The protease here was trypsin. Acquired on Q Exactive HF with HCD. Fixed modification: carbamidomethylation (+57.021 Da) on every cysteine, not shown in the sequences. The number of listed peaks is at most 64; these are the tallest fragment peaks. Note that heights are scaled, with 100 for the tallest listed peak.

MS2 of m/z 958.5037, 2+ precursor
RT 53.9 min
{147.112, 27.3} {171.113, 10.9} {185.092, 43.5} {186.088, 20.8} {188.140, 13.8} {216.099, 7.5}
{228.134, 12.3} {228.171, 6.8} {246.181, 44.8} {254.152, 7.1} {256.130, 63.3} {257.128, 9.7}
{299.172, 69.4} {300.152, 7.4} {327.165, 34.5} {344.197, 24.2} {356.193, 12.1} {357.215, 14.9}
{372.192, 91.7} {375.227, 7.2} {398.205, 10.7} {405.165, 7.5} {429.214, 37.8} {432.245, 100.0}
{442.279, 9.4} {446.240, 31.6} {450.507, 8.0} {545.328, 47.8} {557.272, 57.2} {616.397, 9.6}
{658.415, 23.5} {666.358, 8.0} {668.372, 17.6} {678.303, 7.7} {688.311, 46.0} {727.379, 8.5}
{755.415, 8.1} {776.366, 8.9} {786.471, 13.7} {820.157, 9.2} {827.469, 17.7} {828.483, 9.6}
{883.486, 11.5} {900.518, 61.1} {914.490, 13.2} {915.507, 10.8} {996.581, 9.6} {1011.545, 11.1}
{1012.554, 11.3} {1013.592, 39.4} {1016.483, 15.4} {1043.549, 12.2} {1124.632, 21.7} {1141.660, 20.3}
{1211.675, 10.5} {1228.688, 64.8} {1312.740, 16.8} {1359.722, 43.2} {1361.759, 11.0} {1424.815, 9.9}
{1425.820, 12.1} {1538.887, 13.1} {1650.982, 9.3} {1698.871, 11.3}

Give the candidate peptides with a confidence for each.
{"[Gln->pyro-Glu]-QFLGQMSQLNQLLGEVK": "99%"}

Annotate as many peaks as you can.
147.112 = y1, 246.181 = y2, 375.227 = y3, 432.245 = y4, 545.328 = y5, 658.415 = y6, 786.471 = y7, 900.518 = y8, 1013.592 = y9, 1141.660 = y10, 1228.688 = y11, 1359.722 = y12, 372.192 = b3, 429.214 = b4, 557.272 = b5, 688.311 = b6, 1016.483 = b9, 228.171 = y2-H2O, 357.215 = y3-H2O, 883.486 = y8-NH3, 996.581 = y9-NH3, 1124.632 = y10-NH3, 1211.675 = y11-NH3, 344.197 = a3, 171.113 = int(LG), 186.088 = int(GQ), 216.099 = int(SQ), 228.134 = int(LN), 299.172 = int(LGQ), 356.193 = int(QLN), 446.240 = int(FLGQ)

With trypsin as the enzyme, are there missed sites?
Missed sites: 0.